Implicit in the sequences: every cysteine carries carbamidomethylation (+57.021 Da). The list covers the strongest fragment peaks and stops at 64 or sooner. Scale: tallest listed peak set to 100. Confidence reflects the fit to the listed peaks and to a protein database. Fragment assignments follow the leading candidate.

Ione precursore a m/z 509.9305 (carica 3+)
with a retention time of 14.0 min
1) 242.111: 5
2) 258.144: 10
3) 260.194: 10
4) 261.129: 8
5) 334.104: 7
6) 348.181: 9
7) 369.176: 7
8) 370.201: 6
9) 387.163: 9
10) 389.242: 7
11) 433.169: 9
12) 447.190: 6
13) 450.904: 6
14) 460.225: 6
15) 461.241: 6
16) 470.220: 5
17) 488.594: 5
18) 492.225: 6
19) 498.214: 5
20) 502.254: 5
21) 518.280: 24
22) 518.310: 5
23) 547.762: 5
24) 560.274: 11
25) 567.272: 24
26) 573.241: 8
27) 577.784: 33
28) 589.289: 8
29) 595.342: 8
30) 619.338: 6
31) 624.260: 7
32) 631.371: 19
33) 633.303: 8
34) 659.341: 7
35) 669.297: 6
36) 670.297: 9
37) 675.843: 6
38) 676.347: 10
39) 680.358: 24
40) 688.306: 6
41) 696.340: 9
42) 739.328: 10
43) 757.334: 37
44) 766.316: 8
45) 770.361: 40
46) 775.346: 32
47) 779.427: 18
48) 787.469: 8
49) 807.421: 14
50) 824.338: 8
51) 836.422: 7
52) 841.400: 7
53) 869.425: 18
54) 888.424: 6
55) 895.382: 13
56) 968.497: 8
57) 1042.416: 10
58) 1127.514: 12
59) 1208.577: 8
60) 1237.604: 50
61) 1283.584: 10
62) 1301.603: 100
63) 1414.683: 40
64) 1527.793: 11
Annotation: y2 260.194, y3 389.242, y4 518.280, y5 633.303, y6 770.361, y7 869.425, y8 968.497, y10 2+ 577.784, y11 1301.603, y12 1414.683, b5 560.274, b6 659.341, y11-CH4SO 1237.604, y11-H2O 1283.584, b6-CH4SO 595.342, precursor-CH4SO 3+ 488.594, M[Oxidation]AD internal 334.104, LM[Oxidation]AD internal 447.190
Suggested sequence: LLM[Oxidation]ADVVHDEELK
Match probability: 0.99
Molecular formula: C66H110N16O23S | Intensity explained: 46% | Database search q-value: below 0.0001 | Source protein: Trehalose synthase complex regulatory subunit TSL1 (TSL1, P38427) | Position in protein: 549-561 | Species: Saccharomyces cerevisiae | Precursor neutral mass: 1526.770 Da | Residues the ladder does not order: A4-D5, L12-K13

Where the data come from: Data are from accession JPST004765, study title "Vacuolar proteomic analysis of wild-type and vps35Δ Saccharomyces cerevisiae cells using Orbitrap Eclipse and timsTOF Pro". Taxon: Saccharomyces cerevisiae. Experimental condition: strain: BY4741; material: isolated vacuoles; genotype: wild type; time: stationary phase. Enzyme: trypsin.